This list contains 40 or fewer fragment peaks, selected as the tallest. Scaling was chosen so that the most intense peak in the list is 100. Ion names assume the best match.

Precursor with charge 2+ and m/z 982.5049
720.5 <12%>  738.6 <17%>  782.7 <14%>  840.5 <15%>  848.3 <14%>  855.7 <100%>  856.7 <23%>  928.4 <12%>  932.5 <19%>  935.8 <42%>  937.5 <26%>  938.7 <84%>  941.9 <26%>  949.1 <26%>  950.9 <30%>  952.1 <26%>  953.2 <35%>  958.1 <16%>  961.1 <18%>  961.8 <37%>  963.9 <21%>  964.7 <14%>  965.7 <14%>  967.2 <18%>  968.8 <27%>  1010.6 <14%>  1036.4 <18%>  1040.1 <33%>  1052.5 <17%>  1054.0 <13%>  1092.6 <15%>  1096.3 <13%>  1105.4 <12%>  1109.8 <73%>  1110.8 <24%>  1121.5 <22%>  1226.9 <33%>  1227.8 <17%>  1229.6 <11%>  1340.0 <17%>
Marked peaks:
| m/z | ion |
|---|---|
| 855.7 | y8 |
| 1109.8 | b9 |
| 1226.9 | y11 |
| 968.8 | y9 |
| 1110.8 | b9 iso1 |
| 856.7 | y8 iso1 |
| 738.6 | b6 |
| 1227.8 | y11 iso1 |
| 1340.0 | y12 |
| 1092.6 | b9-NH3 |
| 720.5 | b6-H2O |
Proposed peptides: {"FYNTVIEELPNNVADLI": "90%"}
Elemental formula: C90H138N20O29
Monoisotopic mass: 1962.9939 Da
Precursor mass error: +0.7 ppm
Cleavages seen: 4 of 16
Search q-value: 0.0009
From protein: RNA helicase (SELMODRAFT_116103, D8R691)
Position in protein: 395-411
Order not fixed by the main ion series: F1-V5, P10-I17

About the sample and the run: Sample: Selaginella moellendorffii. The digesting enzyme was trypsin. Instrument = Orbitrap Fusion Lumos. The fragment scans are low resolution (about ±0.5 m/z).